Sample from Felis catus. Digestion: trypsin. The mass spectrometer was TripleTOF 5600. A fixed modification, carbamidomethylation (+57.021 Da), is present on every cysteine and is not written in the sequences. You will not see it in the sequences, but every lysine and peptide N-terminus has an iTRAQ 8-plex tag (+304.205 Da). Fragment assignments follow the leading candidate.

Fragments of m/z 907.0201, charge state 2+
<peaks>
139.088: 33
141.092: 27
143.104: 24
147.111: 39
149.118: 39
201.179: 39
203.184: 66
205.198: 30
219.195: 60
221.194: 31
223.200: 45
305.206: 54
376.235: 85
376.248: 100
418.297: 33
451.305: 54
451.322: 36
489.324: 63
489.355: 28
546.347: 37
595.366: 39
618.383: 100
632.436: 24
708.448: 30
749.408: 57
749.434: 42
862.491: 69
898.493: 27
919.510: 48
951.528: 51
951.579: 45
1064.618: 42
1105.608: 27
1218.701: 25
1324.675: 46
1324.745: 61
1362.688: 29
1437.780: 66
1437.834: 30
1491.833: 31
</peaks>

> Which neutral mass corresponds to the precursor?
1812.026 Da, obtained as 2 × (m/z − 1.00728).

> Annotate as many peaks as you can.
* 451.322 = y1 +K
* 595.366 = y3 +GS
* 708.448 = y4 +L
* 951.528 = y7 +GGE
* 1064.618 = y8 +L
* 1324.675 = y10 +EM
* 1437.780 = y11 +I
* 376.248 = b1 +A
* 489.324 = b2 +I
* 618.383 = b3 +E
* 749.408 = b4 +M
* 862.491 = b5 +L
* 919.510 = b6 +G
* 1362.688 = b11
* 898.493 = p-NH3^2

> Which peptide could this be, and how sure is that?
AIEMLGGELGSK
Est. probability: 99%

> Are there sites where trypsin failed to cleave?
There are none.

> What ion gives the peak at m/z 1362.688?
The peak at m/z 1362.688 belongs to b11, i.e. the first 11 residues (AIEMLGGELGS), charge 1+.

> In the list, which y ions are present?
y1, y3, y4, y7, y8, y10 and y11.